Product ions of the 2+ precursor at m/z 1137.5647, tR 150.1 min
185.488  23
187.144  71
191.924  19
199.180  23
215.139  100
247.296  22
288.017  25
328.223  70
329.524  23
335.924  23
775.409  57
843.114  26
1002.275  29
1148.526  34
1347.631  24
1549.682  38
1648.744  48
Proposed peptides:
1. TLLLNAVDSAQEEDGWSNLAK, very likely
Modifications: none
Theoretical neutral mass: 2273.1176 Da
Source protein: HTH OST-type domain-containing protein (CT0467, Q8KF64)
Protein positions: 172-192
Protein's organism: Chlorobaculum tepidum
Neutral mass: 2273.115 Da
Residues the ladder does not order: T1-L2, L4-A6, D8-S9, A10-Q11, E12-D14, G15-K21
Fragment matches: a2 = 187.144 | b2 = 215.139 | b3 = 328.223 | y7 = 775.409 | y10 = 1148.526 | y12 = 1347.631 | y14 = 1549.682 | y15 = 1648.744

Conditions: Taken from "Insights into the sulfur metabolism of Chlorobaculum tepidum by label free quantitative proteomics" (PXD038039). The material is from Chlorobaculum tepidum TLS. Sample details: material: whole cell lysate; time: 40 hours post incubation. Protein cleavage by trypsin. Fragmentation technique: HCD.